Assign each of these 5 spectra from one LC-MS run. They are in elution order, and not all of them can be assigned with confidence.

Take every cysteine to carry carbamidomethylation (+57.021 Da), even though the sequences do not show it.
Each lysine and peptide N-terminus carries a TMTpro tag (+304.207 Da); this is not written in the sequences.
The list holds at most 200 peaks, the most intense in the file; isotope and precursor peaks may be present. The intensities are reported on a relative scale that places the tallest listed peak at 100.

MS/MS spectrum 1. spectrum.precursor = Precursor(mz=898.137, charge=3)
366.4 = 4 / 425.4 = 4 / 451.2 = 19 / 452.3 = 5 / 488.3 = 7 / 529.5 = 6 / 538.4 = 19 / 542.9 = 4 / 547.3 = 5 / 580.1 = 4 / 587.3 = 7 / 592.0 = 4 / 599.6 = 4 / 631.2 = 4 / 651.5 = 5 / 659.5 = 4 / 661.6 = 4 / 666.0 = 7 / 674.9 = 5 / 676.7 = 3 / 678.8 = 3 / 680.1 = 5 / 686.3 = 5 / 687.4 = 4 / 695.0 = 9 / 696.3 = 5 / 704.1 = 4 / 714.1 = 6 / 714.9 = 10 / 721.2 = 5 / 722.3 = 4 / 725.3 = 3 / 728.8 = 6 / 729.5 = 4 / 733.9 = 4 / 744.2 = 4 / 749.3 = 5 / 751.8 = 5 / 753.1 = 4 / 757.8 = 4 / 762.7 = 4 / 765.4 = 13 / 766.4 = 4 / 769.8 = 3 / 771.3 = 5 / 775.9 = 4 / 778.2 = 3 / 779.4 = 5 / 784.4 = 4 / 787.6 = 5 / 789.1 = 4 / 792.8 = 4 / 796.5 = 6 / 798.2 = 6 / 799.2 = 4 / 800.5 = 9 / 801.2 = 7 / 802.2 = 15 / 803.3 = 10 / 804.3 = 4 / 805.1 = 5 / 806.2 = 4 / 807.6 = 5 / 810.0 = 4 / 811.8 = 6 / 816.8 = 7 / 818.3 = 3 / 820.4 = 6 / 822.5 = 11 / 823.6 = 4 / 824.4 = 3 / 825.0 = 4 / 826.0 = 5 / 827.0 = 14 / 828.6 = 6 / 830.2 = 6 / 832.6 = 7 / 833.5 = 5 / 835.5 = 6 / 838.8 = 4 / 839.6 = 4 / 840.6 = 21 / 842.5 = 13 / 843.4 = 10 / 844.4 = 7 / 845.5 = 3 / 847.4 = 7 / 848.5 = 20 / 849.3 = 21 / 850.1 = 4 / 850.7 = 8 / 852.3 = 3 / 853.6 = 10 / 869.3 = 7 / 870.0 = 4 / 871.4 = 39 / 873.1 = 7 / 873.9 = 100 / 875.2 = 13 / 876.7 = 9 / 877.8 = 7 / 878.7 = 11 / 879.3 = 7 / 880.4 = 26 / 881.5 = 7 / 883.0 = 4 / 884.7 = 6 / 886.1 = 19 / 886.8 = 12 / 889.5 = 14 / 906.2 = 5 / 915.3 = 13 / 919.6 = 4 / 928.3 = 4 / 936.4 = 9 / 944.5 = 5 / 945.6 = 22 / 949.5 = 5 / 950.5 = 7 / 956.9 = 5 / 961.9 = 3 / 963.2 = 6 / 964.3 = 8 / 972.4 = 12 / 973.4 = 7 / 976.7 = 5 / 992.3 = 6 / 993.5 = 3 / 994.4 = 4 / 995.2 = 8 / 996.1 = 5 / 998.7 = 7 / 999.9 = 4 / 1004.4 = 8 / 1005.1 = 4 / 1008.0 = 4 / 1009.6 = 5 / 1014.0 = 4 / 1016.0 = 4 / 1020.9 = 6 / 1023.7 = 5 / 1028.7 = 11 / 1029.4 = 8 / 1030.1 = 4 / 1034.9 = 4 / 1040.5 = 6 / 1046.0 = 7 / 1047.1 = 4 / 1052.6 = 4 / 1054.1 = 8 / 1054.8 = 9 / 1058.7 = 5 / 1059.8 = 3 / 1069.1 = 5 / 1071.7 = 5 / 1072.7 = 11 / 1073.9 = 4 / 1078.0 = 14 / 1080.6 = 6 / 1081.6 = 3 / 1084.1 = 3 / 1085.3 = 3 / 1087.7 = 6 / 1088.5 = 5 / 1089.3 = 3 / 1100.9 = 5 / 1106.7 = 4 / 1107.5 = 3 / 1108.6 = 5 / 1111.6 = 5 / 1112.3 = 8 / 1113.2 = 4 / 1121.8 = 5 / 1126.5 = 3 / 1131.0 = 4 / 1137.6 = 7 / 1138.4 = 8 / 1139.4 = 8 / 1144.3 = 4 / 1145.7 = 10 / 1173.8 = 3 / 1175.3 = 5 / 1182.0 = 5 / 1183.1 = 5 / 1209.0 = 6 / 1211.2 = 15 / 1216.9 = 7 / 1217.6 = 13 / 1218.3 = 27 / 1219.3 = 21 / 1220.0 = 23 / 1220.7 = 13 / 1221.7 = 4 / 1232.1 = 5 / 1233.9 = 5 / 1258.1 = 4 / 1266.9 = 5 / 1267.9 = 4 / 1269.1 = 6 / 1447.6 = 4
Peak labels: 451.2 is y1 | 452.3 is y1+i | 538.4 is y2 | 651.5 is y3 | 765.4 is y4 | 766.4 is y4+i | 915.3 is b15-98^2 or b14^2 | 964.3 is b15^2 | 972.4 is b16-98^2 | 1004.4 is y16^2 | 1054.1 is y17^2 | 1072.7 is b18-98^2 | 1078.0 is b17^2 | 1080.6 is y7 | 1081.6 is y7+i
First choice: NS[Phospho]VSINRPAMSASEVNISK (confidence 60%) or NSVSINRPAMSAS[Phospho]EVNISK (confidence 15%) or NSVSINRPAMS[Phospho]ASEVNISK (confidence 15%) or NSVS[Phospho]INRPAMSASEVNISK (confidence 10%)
The site of the modification is ambiguous.
From protein: Triacylglycerol hydrolase DDHD2 (Ddhd2, Q80Y98)
Residues: 446-464

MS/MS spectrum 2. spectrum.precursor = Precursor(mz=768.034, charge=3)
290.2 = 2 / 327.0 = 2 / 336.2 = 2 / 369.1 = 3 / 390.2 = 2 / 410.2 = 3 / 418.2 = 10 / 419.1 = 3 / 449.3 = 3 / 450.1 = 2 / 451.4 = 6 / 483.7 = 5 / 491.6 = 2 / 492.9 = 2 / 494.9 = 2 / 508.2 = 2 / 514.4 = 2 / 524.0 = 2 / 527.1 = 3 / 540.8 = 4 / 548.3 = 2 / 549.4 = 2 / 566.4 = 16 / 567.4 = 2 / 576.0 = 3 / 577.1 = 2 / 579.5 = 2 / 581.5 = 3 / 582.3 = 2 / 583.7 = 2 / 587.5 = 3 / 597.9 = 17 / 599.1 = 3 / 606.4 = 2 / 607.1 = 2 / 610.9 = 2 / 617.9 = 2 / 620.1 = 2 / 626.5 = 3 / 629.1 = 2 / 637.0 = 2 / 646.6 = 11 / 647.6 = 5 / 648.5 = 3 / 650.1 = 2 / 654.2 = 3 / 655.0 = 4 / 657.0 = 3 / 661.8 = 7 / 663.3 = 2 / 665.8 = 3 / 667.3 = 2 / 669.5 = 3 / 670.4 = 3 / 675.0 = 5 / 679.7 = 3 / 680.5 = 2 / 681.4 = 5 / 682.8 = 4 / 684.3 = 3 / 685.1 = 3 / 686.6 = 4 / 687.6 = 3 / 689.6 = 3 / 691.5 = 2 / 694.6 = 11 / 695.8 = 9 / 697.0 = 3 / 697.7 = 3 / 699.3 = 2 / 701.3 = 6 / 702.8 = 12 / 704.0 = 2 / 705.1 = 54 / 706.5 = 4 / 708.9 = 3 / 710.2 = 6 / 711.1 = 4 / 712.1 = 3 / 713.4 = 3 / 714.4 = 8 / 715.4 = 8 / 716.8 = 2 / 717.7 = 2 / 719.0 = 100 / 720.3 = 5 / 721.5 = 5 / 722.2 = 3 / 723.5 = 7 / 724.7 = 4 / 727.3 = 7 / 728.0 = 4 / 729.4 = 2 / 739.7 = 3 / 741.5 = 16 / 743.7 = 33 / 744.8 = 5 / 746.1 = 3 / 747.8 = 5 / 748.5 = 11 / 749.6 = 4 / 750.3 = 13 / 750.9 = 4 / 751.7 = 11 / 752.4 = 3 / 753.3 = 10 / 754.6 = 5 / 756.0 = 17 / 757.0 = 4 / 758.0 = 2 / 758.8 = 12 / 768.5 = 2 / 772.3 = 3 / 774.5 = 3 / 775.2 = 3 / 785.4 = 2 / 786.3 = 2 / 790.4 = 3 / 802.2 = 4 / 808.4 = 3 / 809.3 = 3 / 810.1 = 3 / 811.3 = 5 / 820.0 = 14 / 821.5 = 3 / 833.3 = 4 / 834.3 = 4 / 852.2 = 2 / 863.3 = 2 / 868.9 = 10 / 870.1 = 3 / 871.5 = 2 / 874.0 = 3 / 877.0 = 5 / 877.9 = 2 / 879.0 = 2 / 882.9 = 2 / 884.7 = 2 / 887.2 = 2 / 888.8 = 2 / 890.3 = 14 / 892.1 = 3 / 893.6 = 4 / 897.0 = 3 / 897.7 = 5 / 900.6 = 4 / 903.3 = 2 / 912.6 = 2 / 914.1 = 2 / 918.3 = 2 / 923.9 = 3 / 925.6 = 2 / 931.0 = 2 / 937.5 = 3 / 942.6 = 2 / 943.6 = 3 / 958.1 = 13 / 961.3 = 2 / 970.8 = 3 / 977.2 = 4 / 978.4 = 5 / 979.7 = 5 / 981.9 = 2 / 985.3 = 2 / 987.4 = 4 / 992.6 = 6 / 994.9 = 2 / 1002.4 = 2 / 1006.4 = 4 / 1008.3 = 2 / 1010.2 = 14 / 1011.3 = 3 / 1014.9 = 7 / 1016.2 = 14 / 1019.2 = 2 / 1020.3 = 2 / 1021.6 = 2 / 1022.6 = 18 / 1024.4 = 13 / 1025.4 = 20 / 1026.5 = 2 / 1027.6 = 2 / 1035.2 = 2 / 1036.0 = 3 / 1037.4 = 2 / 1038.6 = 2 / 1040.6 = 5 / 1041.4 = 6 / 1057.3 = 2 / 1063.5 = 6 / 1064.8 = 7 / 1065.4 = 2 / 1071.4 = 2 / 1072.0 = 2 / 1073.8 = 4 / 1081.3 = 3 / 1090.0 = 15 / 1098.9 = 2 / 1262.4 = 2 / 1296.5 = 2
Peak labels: 290.2 is y2 | 566.4 is y4 | 567.4 is y4+i | 597.9 is b5-98^2 | 820.0 is b9-98^2 | 868.9 is b9^2 | 958.1 is b11-98^2 | 1010.2 is y8 | 1011.3 is y8+i
First choice: KCS[Phospho]LDISEDFEDR (confidence 90%) or KCSLDIS[Phospho]EDFEDR (confidence 5%)
The site of the modification is ambiguous.
Calculated mass: 2301.0845 Da
From protein: Protein mono-ADP-ribosyltransferase PARP4 (Parp4, E9PYK3)
Residues: 1264-1276

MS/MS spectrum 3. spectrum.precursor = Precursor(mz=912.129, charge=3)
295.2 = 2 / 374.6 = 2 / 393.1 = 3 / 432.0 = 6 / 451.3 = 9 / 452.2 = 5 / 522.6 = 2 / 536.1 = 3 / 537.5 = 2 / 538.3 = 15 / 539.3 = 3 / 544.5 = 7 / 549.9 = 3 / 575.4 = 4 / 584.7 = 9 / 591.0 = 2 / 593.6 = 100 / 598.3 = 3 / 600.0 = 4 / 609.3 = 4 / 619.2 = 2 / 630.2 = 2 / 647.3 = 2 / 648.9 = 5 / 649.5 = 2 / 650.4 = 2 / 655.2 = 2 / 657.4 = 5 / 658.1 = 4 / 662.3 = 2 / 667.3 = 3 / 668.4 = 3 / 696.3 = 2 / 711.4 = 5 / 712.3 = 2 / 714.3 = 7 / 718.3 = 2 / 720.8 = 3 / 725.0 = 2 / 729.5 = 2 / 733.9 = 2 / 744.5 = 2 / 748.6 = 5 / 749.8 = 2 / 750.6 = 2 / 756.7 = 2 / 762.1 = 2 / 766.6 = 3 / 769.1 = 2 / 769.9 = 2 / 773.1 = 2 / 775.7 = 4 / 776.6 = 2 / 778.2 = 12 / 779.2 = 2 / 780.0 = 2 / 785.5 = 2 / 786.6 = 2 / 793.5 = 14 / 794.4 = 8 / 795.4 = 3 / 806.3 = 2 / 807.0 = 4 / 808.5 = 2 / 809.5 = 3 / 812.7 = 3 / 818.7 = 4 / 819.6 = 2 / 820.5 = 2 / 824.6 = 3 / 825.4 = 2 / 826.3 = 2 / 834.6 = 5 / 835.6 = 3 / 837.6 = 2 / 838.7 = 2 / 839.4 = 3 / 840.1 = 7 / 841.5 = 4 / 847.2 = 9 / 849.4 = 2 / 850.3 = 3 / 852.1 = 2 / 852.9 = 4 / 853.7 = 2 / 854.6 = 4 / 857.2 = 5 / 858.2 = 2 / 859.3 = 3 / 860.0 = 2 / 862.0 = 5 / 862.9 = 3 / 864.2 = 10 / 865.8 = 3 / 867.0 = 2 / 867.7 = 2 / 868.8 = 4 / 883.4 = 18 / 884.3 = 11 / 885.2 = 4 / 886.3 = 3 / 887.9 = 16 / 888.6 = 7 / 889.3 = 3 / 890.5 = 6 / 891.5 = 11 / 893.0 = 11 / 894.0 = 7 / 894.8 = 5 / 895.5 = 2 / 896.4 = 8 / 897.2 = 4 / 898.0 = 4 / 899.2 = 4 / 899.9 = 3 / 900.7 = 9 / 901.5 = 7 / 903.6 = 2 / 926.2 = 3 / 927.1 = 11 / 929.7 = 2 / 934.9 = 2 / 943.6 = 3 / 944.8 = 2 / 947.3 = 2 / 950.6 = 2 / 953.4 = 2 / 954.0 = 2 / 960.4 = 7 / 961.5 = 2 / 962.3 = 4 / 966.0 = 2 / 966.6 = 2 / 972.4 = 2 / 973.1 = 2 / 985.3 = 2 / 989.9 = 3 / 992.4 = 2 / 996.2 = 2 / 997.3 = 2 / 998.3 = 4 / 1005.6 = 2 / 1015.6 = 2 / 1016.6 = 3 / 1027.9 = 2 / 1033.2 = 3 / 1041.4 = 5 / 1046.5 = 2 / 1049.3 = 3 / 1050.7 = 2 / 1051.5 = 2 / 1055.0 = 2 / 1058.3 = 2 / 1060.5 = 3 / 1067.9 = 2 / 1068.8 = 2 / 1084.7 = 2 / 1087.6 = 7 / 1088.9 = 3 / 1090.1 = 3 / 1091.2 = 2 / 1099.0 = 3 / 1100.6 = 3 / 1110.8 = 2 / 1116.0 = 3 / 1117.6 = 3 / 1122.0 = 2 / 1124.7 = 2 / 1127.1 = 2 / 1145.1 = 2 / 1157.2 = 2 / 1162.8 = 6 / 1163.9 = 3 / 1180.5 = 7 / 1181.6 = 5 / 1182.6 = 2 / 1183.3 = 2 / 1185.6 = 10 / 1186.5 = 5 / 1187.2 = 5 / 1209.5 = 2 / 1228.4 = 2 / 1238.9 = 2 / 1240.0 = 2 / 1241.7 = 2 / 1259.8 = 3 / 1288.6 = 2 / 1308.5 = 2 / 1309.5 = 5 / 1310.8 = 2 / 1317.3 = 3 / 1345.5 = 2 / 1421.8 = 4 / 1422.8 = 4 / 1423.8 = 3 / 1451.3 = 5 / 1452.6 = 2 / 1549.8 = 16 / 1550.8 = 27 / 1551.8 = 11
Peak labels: 451.3 is y1 | 538.3 is y2 | 539.3 is y2+i | 593.6 is y8^2 | 609.3 is y3 | 696.3 is y4 | 778.2 is y11^2 | 793.5 is y5 | 794.4 is y5+i | 883.4 is b5 | 884.3 is b5+i | 887.9 is b13^2 | 960.4 is y6 | 961.5 is y6+i | 1087.6 is y8-98 | 1180.5 is b8 | 1181.6 is b8+i | 1185.6 is y8 | 1186.5 is y8+i | 1421.8 is b10 | 1422.8 is b10+i | 1549.8 is b11
First choice: SNS[Phospho]PLPSIQLQPQS[Phospho]PSASK (confidence 90%) or S[Phospho]NSPLPSIQLQPQS[Phospho]PSASK (confidence 10%)
The site of the modification is ambiguous.
Calculated mass: 2733.3637 Da
From protein: Protocadherin 1 (Pcdh1, F7BJK1)
Residues: 810-828

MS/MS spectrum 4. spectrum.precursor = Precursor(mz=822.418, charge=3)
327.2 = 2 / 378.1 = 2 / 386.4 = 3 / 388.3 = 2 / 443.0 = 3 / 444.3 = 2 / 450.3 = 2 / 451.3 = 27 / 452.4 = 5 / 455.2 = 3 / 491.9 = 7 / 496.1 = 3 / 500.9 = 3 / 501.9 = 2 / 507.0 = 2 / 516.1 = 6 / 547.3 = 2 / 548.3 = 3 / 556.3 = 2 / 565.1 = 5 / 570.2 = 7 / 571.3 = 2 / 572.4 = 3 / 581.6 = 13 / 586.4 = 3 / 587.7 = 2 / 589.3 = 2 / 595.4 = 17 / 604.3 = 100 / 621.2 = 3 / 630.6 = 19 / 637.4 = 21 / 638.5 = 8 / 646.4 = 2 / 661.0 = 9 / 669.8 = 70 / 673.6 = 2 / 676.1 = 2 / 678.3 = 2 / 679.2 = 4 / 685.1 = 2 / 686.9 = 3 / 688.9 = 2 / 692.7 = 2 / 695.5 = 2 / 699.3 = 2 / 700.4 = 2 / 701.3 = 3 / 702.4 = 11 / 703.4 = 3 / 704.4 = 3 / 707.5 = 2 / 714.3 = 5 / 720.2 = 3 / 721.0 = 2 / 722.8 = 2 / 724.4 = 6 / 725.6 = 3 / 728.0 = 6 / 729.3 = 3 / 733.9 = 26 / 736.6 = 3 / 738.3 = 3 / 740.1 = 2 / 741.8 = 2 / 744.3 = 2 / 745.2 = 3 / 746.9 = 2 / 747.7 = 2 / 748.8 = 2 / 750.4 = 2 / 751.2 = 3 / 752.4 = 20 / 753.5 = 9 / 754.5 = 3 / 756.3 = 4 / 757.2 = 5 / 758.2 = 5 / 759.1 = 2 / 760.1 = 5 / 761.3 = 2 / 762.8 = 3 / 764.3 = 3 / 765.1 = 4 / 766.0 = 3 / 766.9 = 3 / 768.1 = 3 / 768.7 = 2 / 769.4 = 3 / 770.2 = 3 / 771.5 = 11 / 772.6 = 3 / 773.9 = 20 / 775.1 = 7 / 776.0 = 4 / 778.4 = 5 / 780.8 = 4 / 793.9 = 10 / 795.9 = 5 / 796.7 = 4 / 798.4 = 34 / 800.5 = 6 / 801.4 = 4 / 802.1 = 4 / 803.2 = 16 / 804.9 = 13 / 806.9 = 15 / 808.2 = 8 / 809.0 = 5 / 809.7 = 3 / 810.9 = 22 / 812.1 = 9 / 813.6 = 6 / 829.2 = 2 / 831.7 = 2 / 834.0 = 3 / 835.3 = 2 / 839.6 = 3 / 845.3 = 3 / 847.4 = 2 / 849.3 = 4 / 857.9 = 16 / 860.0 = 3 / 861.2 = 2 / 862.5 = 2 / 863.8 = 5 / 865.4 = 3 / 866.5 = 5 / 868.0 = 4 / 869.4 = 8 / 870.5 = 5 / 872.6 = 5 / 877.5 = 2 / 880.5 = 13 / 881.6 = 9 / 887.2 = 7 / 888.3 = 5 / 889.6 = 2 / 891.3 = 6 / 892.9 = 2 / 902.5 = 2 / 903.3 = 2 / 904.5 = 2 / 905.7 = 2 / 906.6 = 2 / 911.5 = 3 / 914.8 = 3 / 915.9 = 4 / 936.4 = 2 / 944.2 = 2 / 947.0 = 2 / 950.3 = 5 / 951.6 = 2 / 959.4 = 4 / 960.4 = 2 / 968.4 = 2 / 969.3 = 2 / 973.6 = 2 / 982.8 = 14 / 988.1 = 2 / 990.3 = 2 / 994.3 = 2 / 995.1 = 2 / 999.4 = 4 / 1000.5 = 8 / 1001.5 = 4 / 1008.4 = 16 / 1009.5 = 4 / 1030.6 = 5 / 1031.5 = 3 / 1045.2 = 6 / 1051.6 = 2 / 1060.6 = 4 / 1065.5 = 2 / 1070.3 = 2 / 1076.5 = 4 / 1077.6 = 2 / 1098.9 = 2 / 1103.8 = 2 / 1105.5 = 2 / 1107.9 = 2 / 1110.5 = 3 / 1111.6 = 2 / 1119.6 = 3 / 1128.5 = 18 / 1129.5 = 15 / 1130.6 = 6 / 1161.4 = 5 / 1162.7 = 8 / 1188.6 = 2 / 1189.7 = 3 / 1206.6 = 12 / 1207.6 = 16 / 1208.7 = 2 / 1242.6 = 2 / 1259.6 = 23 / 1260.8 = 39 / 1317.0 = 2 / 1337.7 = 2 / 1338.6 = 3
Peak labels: 451.3 is y1 | 452.4 is y1+i | 581.6 is b8-98^2 | 589.3 is b3-98 | 604.3 is y7^2 | 630.6 is b8^2 | 637.4 is y2 | 638.5 is y2+i | 669.8 is y8^2 or b9-18^2 | 702.4 is b4-98 | 703.4 is b4-98+i | 752.4 is y3 | 753.5 is y3+i | 880.5 is y4 | 881.6 is y4+i | 902.5 is b6-98 | 1000.5 is b6 | 1001.5 is b6+i | 1008.4 is b14^2 or y5 | 1128.5 is b7 | 1129.5 is b7+i | 1206.6 is y7 | 1259.6 is b8 | 1337.7 is y8
First choice: SQS[Phospho]LSLQMPTQQDWK (confidence 55%) or S[Phospho]QSLSLQMPTQQDWK (confidence 35%) or SQSLS[Phospho]LQMPTQQDWK (confidence 5%)
The site of the modification is ambiguous.
From protein: AMP deaminase 3 (Ampd3, O08739)
Residues: 83-97

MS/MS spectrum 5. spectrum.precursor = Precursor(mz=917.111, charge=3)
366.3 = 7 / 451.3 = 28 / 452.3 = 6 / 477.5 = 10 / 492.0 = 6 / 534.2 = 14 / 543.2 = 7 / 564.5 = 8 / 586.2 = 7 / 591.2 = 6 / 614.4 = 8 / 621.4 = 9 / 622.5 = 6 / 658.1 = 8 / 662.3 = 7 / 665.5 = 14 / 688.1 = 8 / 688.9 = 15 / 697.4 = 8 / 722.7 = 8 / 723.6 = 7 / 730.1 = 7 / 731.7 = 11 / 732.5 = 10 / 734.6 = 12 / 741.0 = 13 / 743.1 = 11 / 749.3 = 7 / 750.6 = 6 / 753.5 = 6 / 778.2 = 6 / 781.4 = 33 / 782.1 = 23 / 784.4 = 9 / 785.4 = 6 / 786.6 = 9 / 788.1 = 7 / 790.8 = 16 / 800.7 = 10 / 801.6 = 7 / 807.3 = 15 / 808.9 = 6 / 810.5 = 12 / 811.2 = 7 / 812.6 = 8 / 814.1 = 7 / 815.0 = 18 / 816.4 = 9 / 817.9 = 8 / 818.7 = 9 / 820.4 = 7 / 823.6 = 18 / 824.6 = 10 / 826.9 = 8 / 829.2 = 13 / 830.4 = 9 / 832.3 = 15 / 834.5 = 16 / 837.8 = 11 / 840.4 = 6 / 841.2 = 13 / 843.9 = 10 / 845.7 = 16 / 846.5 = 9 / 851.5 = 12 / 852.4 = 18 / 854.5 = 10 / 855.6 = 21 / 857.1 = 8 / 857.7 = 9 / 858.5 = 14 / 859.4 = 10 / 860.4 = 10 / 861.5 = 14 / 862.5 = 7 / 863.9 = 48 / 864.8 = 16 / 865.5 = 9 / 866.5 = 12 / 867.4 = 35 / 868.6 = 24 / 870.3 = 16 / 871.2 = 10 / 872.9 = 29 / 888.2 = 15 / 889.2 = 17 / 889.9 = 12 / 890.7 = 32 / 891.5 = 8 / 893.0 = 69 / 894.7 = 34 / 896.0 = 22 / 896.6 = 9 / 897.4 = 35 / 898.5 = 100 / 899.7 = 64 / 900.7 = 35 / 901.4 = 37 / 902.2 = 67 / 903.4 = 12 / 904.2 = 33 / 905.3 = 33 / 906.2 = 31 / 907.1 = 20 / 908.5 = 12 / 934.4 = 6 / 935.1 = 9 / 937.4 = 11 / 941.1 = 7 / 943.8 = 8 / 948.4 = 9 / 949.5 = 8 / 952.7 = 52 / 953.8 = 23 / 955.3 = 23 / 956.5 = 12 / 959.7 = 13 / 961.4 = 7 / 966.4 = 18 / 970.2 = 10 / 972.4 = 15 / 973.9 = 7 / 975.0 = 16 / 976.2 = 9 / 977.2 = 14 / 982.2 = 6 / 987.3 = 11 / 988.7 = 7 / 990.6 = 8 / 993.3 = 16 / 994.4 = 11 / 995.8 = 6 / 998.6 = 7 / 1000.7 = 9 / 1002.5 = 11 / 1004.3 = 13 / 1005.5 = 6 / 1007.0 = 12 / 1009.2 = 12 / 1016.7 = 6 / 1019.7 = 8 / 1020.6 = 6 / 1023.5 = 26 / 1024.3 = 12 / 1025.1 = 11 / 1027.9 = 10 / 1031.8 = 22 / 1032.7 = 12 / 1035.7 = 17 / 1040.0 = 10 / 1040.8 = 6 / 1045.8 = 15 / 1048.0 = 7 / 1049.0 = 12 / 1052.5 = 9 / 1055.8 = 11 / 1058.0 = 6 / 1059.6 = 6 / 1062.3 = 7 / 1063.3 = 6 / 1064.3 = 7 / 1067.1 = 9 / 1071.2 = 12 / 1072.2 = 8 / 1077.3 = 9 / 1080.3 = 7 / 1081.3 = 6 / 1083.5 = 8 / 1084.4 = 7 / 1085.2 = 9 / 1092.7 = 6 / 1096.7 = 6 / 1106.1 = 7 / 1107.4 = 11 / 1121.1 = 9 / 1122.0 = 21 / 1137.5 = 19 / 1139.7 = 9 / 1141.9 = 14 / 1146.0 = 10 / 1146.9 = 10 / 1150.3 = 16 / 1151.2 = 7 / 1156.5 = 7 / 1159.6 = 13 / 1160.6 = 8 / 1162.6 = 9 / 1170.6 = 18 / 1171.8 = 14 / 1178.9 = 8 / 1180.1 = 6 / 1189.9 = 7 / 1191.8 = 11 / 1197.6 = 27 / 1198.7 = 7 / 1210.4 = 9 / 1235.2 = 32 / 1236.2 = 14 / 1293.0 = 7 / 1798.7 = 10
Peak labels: 451.3 is y1 | 564.5 is y2 | 621.4 is y3 | 741.0 is b10^2 | 781.4 is b11-18^2 | 815.0 is b12-98^2 | 855.6 is y5 | 863.9 is b12^2 | 890.7 is b13-18^2 | 897.4 is b5 | 952.7 is y6 | 953.8 is y6+i | 1005.5 is y7-18 | 1023.5 is y7 | 1150.3 is b18^2 | 1170.6 is y8 | 1171.8 is y8+i
First choice: FDSNEEDTAS[Phospho]VFAPSFGLK (confidence 45%) or FDSNEEDT[Phospho]ASVFAPSFGLK (confidence 35%) or FDS[Phospho]NEEDTASVFAPSFGLK (confidence 10%)
The site of the modification is ambiguous.
From protein: DNA topoisomerase 2-beta (Top2b, Q64511)
Residues: 1451-1469

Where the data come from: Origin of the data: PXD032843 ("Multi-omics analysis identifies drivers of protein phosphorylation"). The origin of the sample is Mus musculus. The study asks which genetic factors drive protein phosphorylation across genetically diverse mice. Heart, kidney and liver from one male and one female mouse of each of 58 Collaborative Cross strains were profiled for proteins, phosphopeptides and transcripts. Phosphorylation QTL were mapped and mediation analysis identified kinases and other regulators. Each run is a TMT multiplex of many mice. Urea lysis, reduction/alkylation, Lys-C/trypsin digestion, TMT16plex (heart, kidney) or TMT11plex (liver) labelling with pooled reference channel, Fe-NTA phosphopeptide enrichment; nanoLC on Orbitrap Eclipse/Lumos, SPS-MS3, FAIMS. Experimental condition: strain: Collaborative Cross strains (mixed in multiplex); material: kidney; treatment: fasted 6 hours; extract: Fe-NTA phosphopeptide enrichment; multiplexed samples: male and female mice of 58 Collaborative Cross strains plus pooled reference. Proteolytic enzyme: trypsin. Peptides were fragmented with CID. Fragment m/z values are accurate only to about 0.5.